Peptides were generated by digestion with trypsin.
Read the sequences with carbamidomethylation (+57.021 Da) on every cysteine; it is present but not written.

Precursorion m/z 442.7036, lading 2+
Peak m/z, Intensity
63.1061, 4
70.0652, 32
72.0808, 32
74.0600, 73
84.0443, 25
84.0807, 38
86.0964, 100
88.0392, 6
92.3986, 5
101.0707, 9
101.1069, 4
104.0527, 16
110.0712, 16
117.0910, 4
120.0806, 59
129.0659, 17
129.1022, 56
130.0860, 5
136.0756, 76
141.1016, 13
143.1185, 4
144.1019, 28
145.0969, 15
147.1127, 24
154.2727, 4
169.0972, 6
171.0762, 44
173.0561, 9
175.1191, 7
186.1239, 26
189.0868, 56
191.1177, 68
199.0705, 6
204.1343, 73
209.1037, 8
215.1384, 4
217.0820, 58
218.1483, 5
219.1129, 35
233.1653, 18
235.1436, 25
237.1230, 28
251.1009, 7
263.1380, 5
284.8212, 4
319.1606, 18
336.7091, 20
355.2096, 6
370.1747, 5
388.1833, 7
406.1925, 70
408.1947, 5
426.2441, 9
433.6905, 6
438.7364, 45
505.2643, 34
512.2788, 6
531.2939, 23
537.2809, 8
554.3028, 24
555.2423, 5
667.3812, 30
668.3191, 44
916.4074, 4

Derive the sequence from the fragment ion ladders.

The precursor at m/z 442.7036, charge 2+, has a neutral mass of 883.393 Da.

The y-ion series, read from the C-terminus, with a start of 19.018 (water plus a proton):
y1 147.1127: +128.0949 = K
y2 204.1343: +57.0216 = G
y3 319.1606: +115.0263 = D
y4 406.1925: +87.0319 = S
y5 505.2643: +99.0718 = V
y6 668.3191: +163.0548 = Y
Beyond the last y ion, up to the whole peptide (MH+): 216.08 = a gap that may be D + T, or E + S (this step gives no order)

The steps fix (216.08 Da)YVSDGK, where a mass stands for residues that they leave open.

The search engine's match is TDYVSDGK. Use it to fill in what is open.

216.08: TD, 216.075 by calculation
Calculated mass 883.392 Da; observed 883.393 Da.

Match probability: 99%
Matched peaks: 147.1127 (y_1), 204.1343 (y_2), 319.1606 (y_3), 406.1925 (y_4), 505.2643 (y_5), 668.3191 (y_6), 217.0820 (b_2), 129.1022 (y_1-H2O), 130.0860 (y_1-NH3), 186.1239 (y_2-H2O), 388.1833 (y_4-H2O), 199.0705 (b_2-H2O), 74.0600 (a_1), 189.0868 (a_2), 72.0808 (Imm-V), 84.0807 (Imm-K-NH3), 88.0392 (Imm-D), 101.1069 (Imm-K), 136.0756 (Imm-Y)
Probably mixed in: AFIQAHAK [z=2] - 218.1483 (y_2), 219.1129 (b_2), 355.2096 (y_3), 426.2441 (y_4), 531.2939 (b_5), 554.3028 (y_5)